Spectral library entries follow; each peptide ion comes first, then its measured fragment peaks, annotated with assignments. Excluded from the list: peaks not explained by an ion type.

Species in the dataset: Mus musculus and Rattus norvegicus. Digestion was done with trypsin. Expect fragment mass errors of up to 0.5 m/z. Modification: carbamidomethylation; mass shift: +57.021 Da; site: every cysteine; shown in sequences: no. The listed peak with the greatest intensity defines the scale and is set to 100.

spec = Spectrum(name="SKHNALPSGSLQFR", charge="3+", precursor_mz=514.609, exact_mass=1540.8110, peak_list=[(322.2,4,"y2"),(326.3,34,"b6²⁺"),(446.4,100,"y8²⁺"),(467.3,3,"b4"),(490.4,4,"b10²⁺"),(503.0,25,"y9²⁺"),(563.4,3,"y4"),(564.4,1,"y4+i"),(610.9,3,"b12²⁺"),(634.4,6,"b6-NH3"),(651.4,41,"b6"),(652.5,9,"b6+i"),(663.9,6,"y12²⁺"),(707.4,11,"y6"),(708.5,2,"y6+i"),(794.4,10,"y7"),(795.6,3,"y7+i"),(873.5,9,"y8-H2O"),(891.4,31,"y8")])
Confidence: 99%

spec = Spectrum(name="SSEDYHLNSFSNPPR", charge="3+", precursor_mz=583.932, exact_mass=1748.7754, peak_list=[(369.2,28,"y3"),(419.2,3,"b4"),(483.3,17,"y4"),(516.4,4,"y9²⁺"),(565.1,24,"b5-NH3"),(570.3,38,"y5"),(634.4,4,"b11²⁺"),(666.5,17,"y11²⁺"),(691.5,11,"b12²⁺"),(715.1,10,"y12-H2O²⁺"),(717.4,7,"y6"),(723.9,25,"y12²⁺"),(779.4,22,"b14-H2O²⁺ or y13-H2O²⁺"),(788.6,100,"y13²⁺ or b14²⁺"),(804.4,7,"y7"),(832.0,6,"y14²⁺"),(918.4,4,"y8"),(946.5,3,"b8"),(1033.4,6,"b9"),(1180.5,2,"b10")])
Confidence: 99%

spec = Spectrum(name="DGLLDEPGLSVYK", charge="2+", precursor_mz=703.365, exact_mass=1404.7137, peak_list=[(258.1,5,"a3"),(286.2,29,"b3"),(310.2,6,"y2"),(399.2,12,"b4"),(409.3,6,"y3"),(486.2,3,"a5"),(496.3,33,"y4"),(514.3,7,"b5"),(560.8,10,"y10²⁺"),(625.3,20,"b6-H2O"),(643.3,49,"b6"),(648.3,2,"y6-H2O"),(694.2,34,"precursor-H2O²⁺"),(763.4,94,"y7"),(797.5,2,"b8"),(874.6,8,"y8-H2O"),(892.5,56,"y8"),(910.4,29,"b9"),(989.5,3,"y9-H2O"),(997.6,8,"b10"),(1007.6,100,"y9"),(1078.5,5,"b11-H2O"),(1096.5,15,"b11"),(1097.5,2,"b11+i"),(1120.7,64,"y10"),(1259.7,11,"b12"),(1260.8,2,"b12+i")])
Confidence: 99%

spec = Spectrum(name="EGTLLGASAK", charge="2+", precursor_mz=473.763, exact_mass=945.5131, peak_list=[(218.3,2,"y2"),(305.1,10,"y3"),(376.3,4,"y4"),(383.1,18,"b4-H2O"),(401.1,2,"b4"),(415.2,2,"y5-H2O"),(433.3,100,"y5"),(464.7,76,"precursor-H2O²⁺"),(514.3,5,"b5"),(546.4,17,"y6"),(553.3,5,"b6-H2O"),(624.3,9,"b7-H2O"),(659.4,3,"y7")])
Confidence: 99%